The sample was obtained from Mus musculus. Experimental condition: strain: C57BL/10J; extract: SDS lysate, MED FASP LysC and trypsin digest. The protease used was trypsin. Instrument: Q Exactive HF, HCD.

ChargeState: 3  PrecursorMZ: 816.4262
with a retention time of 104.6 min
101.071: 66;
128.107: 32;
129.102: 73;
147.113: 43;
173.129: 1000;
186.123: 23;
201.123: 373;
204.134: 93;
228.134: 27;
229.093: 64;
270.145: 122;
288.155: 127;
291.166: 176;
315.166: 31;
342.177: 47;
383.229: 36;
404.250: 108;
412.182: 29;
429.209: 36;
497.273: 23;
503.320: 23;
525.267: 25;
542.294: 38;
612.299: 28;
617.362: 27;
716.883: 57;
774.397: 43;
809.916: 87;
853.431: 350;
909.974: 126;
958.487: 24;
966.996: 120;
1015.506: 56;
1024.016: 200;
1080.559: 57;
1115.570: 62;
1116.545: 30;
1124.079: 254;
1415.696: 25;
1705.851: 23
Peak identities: y1+ +K (147.11) | y2+ +G (204.13) | y3+ +S (291.17) | y4+ +L (404.25) | y5+ +V (503.32) | y6+ +N (617.36) | y13++ (716.88) | y14++ +D (774.40) | y15++ +A (809.92) | y16+ +S (1705.85) | y16++ (853.43) | y17++ +L (909.97) | y18++ +N (967.00) | y19++ +N (1024.02) | y20++ +L (1080.56) | y21++ +S (1124.08) | b2+ +TV (201.12) | b3+ +S (288.16) | b10+ (1015.51) | y1-H2O+ (129.10) | y2-H2O+ (186.12) | y18-NH3++ (958.49) | y21-NH3++ (1115.57) | b3-H2O+ (270.15) | b4-H2O+ (383.23) | b5-H2O+ (497.27) | b6-NH3+ (612.30) | a2+ (173.13) | int. LN (228.13) | int. NN (229.09) | int. SLN (315.17) | int. LNN (342.18) | int. SLNN (429.21) | Q immonium (101.07)
Peptide: TVSLNNLSADEVTRAMQNVLSGK
Match probability: 0.99
Calculated monoisotopic mass: 2446.2486 Da
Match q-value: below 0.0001
From protein: NADH dehydrogenase [ubiquinone] 1 alpha subcomplex subunit 2 (Ndufa2, Q9CQ75)
Species: Mus musculus
Neutral mass: 2446.257 Da